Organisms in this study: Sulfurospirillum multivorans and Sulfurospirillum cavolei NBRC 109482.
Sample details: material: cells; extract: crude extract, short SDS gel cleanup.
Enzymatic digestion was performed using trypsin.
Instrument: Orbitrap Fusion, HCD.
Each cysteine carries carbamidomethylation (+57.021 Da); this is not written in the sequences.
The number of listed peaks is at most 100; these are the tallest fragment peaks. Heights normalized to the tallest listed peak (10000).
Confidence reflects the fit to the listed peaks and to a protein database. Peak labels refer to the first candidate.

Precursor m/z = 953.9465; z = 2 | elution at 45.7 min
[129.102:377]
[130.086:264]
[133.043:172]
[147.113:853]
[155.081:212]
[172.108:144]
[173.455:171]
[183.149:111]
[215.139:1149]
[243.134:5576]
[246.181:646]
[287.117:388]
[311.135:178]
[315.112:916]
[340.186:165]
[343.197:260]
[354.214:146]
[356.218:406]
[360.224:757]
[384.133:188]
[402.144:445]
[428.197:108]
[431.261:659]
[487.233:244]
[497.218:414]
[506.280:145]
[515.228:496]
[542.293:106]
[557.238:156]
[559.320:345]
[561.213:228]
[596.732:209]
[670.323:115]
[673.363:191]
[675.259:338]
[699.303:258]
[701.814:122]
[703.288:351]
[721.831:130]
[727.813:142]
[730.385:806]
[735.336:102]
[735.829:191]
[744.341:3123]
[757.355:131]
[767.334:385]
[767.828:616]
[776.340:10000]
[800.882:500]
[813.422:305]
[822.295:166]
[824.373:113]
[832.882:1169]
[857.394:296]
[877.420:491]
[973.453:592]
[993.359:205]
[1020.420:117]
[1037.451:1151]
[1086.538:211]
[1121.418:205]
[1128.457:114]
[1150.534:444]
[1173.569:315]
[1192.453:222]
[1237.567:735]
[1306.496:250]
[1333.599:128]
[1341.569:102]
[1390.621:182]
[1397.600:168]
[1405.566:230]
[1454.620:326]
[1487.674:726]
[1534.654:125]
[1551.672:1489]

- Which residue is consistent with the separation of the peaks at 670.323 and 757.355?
  With a residue mass of 87.032, serine (S) matches the gap of 87.032.

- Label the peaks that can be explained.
  129.102 y1-H2O | 130.086 y1-NH3 | 133.043 C(cam) immonium | 147.113 y1 | 155.081 int(PG) | 215.139 a2 | 243.134 b2 | 246.181 y2 | 315.112 int(PGC) | 340.186 int(EIP) | 343.197 y3-NH3 | 356.218 b3 | 360.224 y3 | 402.144 int(PGCS) | 428.197 int(IPGC) | 431.261 y4 | 515.228 int(PGCSL) | 542.293 y5-NH3 | 559.320 y5 | 670.323 b6 | 673.363 y6 | 675.259 int(PGCSLC) | 699.303 y12 2+ | 727.813 y13 2+ | 730.385 y7 | 744.341 y14-CH4SO 2+ | 757.355 b7 | 767.334 y14-H2O 2+ | 767.828 y14-NH3 2+ | 776.340 y14 2+ | 800.882 y15-CH4SO 2+ | 813.422 y8-CH4SO | 824.373 y15-NH3 2+ | 832.882 y15 2+ | 877.420 y8 | 973.453 y9-CH4SO | 1020.420 y9-NH3 | 1037.451 y9 | 1086.538 y10-CH4SO | 1150.534 y10 | 1173.569 y11-CH4SO | 1237.567 y11 | 1333.599 y12-CH4SO | 1390.621 y13-CH4SO | 1397.600 y12 | 1454.620 y13 | 1487.674 y14-CH4SO | 1534.654 y14-NH3 | 1551.672 y14

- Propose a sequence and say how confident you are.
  {"IEIPGCSLCM[+15.9949]GNQANVK": 0.99}

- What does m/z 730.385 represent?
  m/z: 730.385 | Ion: y7 | Description: the last 7 residues (GNQANVK), charge 1+

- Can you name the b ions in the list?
  b2, b3, b6 and b7.